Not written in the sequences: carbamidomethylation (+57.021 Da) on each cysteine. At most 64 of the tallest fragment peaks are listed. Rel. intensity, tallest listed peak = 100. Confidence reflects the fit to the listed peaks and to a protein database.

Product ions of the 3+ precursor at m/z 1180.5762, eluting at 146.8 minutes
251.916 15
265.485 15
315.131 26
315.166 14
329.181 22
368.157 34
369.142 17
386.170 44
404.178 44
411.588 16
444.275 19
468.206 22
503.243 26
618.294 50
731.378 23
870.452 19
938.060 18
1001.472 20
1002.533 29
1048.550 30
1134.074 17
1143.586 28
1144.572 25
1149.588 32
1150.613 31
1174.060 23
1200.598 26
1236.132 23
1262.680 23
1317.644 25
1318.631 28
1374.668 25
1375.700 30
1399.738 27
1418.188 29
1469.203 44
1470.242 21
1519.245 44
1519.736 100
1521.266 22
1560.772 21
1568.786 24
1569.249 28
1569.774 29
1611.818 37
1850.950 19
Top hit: SSTGAVTTSNYANW(+3.99)VQEKPDHLFTGLIGGTNNR
Match probability: 90%
Theoretical neutral mass: 3538.7077 Da | Intensity explained: 64% | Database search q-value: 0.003 | Order not shown by the fragments: S1-A5, V15-E17, P19-D20, T24-L26, G28-T30, N31-R33
Interpreted peaks: 315.131 = b4-H2O+; 329.181 = internal TGAV; 386.170 = b5-H2O+; 404.178 = b5+; 503.243 = b6+; 618.294 = y6+; 731.378 = y7+; 870.452 = y16++; 1002.533 = y10+; 1048.550 = y19++; 1143.586 = y20++; 1149.588 = y11+; 1200.598 = y21++; 1236.132 = y22++; 1262.680 = y12+; 1317.644 = y23++; 1374.668 = y24++; 1399.738 = y13+; 1418.188 = y25++; 1519.245 = y27++; 1519.736 = y27++ isotope; 1560.772 = b30-NH3++; 1568.786 = y28++; 1569.249 = b30++; 1611.818 = y15+; 1850.950 = y17-H2O+

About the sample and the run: The protease here was trypsin. The peptide ions were fragmented by HCD; the mass spectrometer was Q Exactive HF.